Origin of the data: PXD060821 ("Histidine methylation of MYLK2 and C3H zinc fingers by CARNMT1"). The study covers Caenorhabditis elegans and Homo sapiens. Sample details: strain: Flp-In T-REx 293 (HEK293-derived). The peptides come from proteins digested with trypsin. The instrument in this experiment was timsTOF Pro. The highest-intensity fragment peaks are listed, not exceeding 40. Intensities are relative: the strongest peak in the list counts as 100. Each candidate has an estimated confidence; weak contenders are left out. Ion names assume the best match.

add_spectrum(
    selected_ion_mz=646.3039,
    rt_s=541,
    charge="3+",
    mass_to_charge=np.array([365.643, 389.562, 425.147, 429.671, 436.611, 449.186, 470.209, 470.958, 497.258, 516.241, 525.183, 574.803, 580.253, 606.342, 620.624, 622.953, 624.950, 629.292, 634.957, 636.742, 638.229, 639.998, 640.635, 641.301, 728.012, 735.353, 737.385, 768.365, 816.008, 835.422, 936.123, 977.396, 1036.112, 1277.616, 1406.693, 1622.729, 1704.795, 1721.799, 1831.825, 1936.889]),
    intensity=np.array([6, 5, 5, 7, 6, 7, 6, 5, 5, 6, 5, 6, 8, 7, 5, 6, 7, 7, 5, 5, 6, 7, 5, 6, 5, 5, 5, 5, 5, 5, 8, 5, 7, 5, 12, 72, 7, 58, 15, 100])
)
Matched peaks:
m/z 735.353: y6
m/z 574.803: y10^2+
m/z 1277.616: y11 +E
m/z 768.365: y13^2+ +EE
m/z 1622.729: y14 +S
m/z 1721.799: y15 +V
m/z 1704.795: y15-NH3
m/z 1831.825: y16-H2O
m/z 640.635: prec-NH3^3+
m/z 1936.889: prec
First choice: SQVSEEEGKEVESDKEK (confidence 0.90)
Elemental formula: C78H129N21O36; Theoretical neutral mass: 1935.8909 Da; Share of listed intensity explained: 60%; Bonds covered: 6 of 16; Order not shown by the fragments: S1-Q2, G8-V11, E12-K17